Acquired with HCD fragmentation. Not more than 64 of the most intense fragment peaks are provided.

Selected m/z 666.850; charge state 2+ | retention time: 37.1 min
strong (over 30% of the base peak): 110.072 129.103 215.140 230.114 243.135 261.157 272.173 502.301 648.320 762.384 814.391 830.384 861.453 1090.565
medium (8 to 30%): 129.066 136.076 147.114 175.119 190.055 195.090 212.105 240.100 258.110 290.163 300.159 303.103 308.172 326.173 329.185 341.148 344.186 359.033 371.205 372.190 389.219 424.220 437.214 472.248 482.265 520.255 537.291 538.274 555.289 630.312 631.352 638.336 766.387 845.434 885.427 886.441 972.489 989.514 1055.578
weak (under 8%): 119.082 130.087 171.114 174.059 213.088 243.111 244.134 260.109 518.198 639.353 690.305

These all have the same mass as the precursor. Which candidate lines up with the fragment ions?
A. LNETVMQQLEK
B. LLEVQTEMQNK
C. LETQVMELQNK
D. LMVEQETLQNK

C
Totals of matched b and y ions: 1 for A, 4 for B, 12 for C and 4 for D.

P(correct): 99%
Interpreted peaks:
ion	m/z
y1-H2O	129.103
y1-NH3	130.087
y1	147.114
int. TQ-H2O	212.105
a2	215.140
int. TQ	230.114
int. QN	243.111
b2	243.135
y2-NH3	244.134
y2	261.157
b3-H2O	326.173
int. TQV	329.185
b3	344.186
y3-H2O	371.205
y3-NH3	372.190
y3	389.219
b4	472.248
y4	502.301
y5	631.352
y6	762.384
y7	861.453
y8-NH3	972.489
y8	989.514
y9	1090.565